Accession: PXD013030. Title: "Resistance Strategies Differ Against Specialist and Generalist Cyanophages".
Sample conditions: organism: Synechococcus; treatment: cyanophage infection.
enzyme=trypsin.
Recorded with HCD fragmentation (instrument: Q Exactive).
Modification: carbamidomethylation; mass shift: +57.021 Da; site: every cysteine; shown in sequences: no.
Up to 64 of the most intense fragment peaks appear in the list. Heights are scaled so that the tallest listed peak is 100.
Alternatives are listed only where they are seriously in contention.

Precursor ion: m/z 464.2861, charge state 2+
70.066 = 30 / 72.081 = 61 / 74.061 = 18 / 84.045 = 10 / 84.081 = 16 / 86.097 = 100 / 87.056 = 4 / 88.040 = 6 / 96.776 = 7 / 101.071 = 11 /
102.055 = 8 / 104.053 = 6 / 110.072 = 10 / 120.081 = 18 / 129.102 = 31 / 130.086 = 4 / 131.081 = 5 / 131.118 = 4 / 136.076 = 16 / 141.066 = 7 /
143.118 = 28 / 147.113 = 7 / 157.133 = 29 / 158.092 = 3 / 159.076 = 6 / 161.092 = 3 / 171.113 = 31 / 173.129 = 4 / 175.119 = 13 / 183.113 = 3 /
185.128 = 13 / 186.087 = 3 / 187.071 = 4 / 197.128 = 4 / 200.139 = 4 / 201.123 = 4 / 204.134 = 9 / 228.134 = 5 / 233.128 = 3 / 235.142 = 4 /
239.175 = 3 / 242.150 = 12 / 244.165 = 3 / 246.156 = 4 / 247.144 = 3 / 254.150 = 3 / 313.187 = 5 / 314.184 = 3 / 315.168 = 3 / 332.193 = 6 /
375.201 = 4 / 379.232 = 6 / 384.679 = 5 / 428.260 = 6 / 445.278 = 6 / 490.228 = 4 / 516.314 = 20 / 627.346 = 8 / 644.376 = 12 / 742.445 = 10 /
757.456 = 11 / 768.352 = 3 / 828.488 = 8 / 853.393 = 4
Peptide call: VALQALQGK
Confidence in the match: 0.99
Also possible: -
Explained intensity: 65%
Cleavages seen: 8 of 8
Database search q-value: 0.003
Observed mass: 926.558 Da
Peak annotations:
70.066 = 30 <?> / 72.081 = 61 <V immonium> / 74.061 = 18 <?> / 84.045 = 10 <Q-NH3 immonium> / 84.081 = 16 <K-NH3 immonium> / 86.097 = 100 <L/I immonium> / 87.056 = 4 <?> / 88.040 = 6 <?> / 96.776 = 7 <?> / 101.071 = 11 <Q immonium> /
102.055 = 8 <?> / 104.053 = 6 <?> / 110.072 = 10 <?> / 120.081 = 18 <?> / 129.102 = 31 <y1-H2O> / 130.086 = 4 <y1-NH3> / 131.081 = 5 <?> / 131.118 = 4 <?> / 136.076 = 16 <?> / 141.066 = 7 <?> /
143.118 = 28 <a2> / 147.113 = 7 <y1> / 157.133 = 29 <int AL-CO> / 158.092 = 3 <int QG-CO> / 159.076 = 6 <?> / 161.092 = 3 <?> / 171.113 = 31 <b2> / 173.129 = 4 <?> / 175.119 = 13 <?> / 183.113 = 3 <?> /
185.128 = 13 <int AL> / 186.087 = 3 <int QG> / 187.071 = 4 <?> / 197.128 = 4 <?> / 200.139 = 4 <?> / 201.123 = 4 <?> / 204.134 = 9 <y2> / 228.134 = 5 <?> / 233.128 = 3 <?> / 235.142 = 4 <?> /
239.175 = 3 <?> / 242.150 = 12 <int LQ> / 244.165 = 3 <?> / 246.156 = 4 <?> / 247.144 = 3 <?> / 254.150 = 3 <?> / 313.187 = 5 <int ALQ> / 314.184 = 3 <y3-H2O> / 315.168 = 3 <y3-NH3> / 332.193 = 6 <y3> /
375.201 = 4 <?> / 379.232 = 6 <y7²⁺> / 384.679 = 5 <?> / 428.260 = 6 <?> / 445.278 = 6 <y4> / 490.228 = 4 <?> / 516.314 = 20 <y5> / 627.346 = 8 <y6-NH3> / 644.376 = 12 <y6> / 742.445 = 10 <?> /
757.456 = 11 <y7> / 768.352 = 3 <?> / 828.488 = 8 <y8> / 853.393 = 4 <?>